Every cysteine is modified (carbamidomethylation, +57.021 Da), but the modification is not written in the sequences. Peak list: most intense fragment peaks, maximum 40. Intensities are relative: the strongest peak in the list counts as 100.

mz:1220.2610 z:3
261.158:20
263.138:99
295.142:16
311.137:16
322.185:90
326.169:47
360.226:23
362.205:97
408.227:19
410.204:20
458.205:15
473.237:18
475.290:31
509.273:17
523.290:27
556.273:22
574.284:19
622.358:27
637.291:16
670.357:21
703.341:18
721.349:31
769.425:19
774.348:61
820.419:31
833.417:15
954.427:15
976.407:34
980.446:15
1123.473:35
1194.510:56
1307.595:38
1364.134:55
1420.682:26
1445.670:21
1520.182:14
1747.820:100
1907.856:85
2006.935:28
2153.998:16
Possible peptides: {"YVVLFFYPLDFTFVCPTEIIAFSDHAEDFR": 0.99}
Modified residues: only the fixed ones | Elemental formula: C177H244N36O47S | Monoisotopic mass: 3657.7530 Da | Error: +2.2 ppm | Bond coverage: 18 of 29 | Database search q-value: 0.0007 | Protein match: Peroxiredoxin-2 (Prdx2, Q61171) | Measured neutral mass: 3657.761 Da | Order taken from the database: Y1-V2, P8-T12, P16-E18, S23-D24, A26-D28, F29-R30
Identified fragments: y15 = 1747.820, b2 = 263.138, b3 = 362.205, y2 = 322.185, y16 = 1907.856, y6 = 774.348, y10 = 1194.510, y23 2+ = 1364.134, int. PLD = 326.169, y11 = 1307.595, y9 = 1123.473, y8 = 976.407, b4 = 475.290, int. PLDFTF = 721.349, y17 = 2006.935, b5 = 622.358, y12 = 1420.682, int. VLF = 360.226, y24 2+ = 1445.670, int. LF = 261.158, int. LFF = 408.227, int. PLDFT = 574.284, b6 = 769.425, int. PLDF = 473.237, int. FF = 295.142, y18 = 2153.998, int. FY = 311.137, y5 = 637.291, int. FFY = 458.205, y16 2+ = 954.427

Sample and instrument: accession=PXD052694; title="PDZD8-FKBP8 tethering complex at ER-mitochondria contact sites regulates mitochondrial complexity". The sample was obtained from Mus musculus. Recorded for this sample: strain: Neuro2a; material: cells; genotype: Pdzd8-V5-TurboID knock-in; treatment: biotin; dose: 50 µM; time: 30 min; medium: DMEM complete; extract: streptavidin-enriched biotinylated peptides. The digesting enzyme was trypsin. The instrument used was Q Exactive.